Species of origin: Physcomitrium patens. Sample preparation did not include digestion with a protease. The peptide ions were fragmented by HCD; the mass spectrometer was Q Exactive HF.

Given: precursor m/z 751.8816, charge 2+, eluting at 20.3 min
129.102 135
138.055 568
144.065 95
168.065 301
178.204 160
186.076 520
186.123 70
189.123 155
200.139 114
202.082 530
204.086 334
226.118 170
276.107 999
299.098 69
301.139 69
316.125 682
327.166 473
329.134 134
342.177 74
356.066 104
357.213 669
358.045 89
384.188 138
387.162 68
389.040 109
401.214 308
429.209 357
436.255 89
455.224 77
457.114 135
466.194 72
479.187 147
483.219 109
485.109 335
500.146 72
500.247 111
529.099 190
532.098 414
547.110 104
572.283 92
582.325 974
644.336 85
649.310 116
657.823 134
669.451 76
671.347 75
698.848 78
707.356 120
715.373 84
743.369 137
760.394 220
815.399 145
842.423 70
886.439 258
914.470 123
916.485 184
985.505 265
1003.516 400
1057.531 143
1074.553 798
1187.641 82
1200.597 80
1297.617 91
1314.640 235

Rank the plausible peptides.
* SNNIASGVKSNAGNVA, 99%

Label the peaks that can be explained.
189.12 y2 | 202.08 b2 | 299.10 b3-NH3 | 316.13 b3 | 342.18 y4-H2O | 401.21 a4 | 429.21 b4 | 483.22 b5-NH3 | 500.25 b5 | 649.31 b14-NH3++ | 657.82 b14++ | 698.85 b15-NH3++ | 707.36 b15++ | 715.37 a8 | 743.37 b8 | 760.39 y8 | 916.49 y10 | 985.51 y11-H2O | 1003.52 y11 | 1057.53 y12-NH3 | 1074.55 y12 | 1187.64 y13 | 1200.60 b13 | 1297.62 b14-NH3 | 1314.64 b14

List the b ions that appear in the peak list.
b2, b3, b4, b5, b8, b13, b14 and b15.

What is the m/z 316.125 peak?
Ion b3 is the peak at m/z 316.125: the first 3 residues (SNN), charge 1+.

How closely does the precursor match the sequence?
theoretical_mz=751.8815; error=+0.1 ppm.

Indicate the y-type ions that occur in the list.
y2, y8, y10, y11, y12 and y13.